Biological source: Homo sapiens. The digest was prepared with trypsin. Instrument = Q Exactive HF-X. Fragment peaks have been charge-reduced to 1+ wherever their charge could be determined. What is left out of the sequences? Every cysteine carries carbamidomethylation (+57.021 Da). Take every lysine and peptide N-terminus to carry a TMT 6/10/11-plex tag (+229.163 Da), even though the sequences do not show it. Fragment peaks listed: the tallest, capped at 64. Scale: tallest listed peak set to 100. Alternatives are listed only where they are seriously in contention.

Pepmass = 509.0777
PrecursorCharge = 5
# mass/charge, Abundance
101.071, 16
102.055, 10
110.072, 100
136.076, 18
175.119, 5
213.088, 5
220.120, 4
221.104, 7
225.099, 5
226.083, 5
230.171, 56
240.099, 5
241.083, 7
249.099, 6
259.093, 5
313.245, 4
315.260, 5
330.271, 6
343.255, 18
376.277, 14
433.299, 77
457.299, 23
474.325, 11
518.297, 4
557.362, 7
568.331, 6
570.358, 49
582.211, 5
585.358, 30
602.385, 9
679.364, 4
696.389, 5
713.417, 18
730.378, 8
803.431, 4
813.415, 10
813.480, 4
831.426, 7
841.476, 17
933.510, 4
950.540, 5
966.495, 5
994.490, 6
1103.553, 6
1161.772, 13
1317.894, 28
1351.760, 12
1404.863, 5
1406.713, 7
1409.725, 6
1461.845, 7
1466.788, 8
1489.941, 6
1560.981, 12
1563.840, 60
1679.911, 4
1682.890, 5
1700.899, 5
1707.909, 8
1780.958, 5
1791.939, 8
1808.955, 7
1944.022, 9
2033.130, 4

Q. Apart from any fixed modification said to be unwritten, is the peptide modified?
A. No, none to report.

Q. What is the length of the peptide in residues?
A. A total of 15 residues.

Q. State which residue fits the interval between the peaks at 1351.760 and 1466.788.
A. Gap of 115.028 observed, consistent with residue mass 115.027 for aspartate (D).

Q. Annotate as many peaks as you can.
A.
immonium H 110.072
y2 433.299
y9 1563.840
intact tag 230.171
y3 570.358
b3 585.358
b2 457.299
immonium Y 136.076
b4 713.417
b1 343.255
b5 841.476
immonium Q 101.071
y1 376.277
y7 1351.760
b11-NH3 1791.939
internal-PDCK 730.378
b10 1707.909
y8 1466.788
internal-PDCKT 831.426
a3 557.362
b11 1808.955
internal-PDCKTY 994.490
b3-NH3 568.331
b4-NH3 696.389
a11 1780.958
a1 315.260
y10 1700.899
internal-PD 213.088
y10-H2O 1682.890
internal-CK 518.297
a5 813.480
a10 1679.911

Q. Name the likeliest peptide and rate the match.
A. LNQQQHPDCKTYHGK (prob. 99%)

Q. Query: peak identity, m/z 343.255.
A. Peak at m/z 343.255, assigned b1: the first residue (L), charge 1+.

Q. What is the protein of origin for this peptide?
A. 28S rRNA (uridine-N(3))-methyltransferase (SPOUT1, Q5T280), residues 231 to 245.